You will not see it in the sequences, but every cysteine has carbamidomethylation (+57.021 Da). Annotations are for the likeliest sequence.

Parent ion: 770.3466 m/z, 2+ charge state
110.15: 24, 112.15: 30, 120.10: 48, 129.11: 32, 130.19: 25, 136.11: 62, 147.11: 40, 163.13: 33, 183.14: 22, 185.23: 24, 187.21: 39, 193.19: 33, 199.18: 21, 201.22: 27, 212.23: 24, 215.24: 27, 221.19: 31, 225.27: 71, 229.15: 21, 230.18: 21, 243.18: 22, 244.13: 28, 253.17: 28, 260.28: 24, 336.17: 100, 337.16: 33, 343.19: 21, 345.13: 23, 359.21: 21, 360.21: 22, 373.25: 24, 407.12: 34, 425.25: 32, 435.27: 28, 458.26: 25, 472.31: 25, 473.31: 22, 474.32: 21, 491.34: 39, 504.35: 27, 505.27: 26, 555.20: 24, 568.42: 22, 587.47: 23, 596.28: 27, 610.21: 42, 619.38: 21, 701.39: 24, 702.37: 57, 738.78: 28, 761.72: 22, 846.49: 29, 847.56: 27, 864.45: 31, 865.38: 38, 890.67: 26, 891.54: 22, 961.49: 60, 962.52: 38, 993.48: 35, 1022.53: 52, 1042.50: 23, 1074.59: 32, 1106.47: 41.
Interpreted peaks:
147.11: y1 +K
425.25: y3 +M[+15.9949]M
701.39: y5 +FE
864.45: y6 +Y
221.19: b2 +GY
336.17: b3 +D
435.27: b4 +V
129.11: y1-H2O
260.28: y2-H2O
193.19: a2
120.10: imm F
136.11: imm Y
Suggested sequence: GYDVLQYFEM[+15.9949]MK, probability 75%; GYDVLQYFEMM[+15.9949]K, probability 25%
The doubt is over which residue is modified.
Measured neutral mass: 1538.679 Da

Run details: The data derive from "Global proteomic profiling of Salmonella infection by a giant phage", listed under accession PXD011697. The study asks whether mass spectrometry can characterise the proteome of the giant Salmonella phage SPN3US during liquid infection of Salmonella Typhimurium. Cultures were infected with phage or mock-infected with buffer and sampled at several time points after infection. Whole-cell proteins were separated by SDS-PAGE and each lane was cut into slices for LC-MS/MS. Protease for the digest: trypsin. Instrument for these spectra: Orbitrap Fusion Lumos. Fragments were measured at unit resolution, so match them within 0.5 m/z.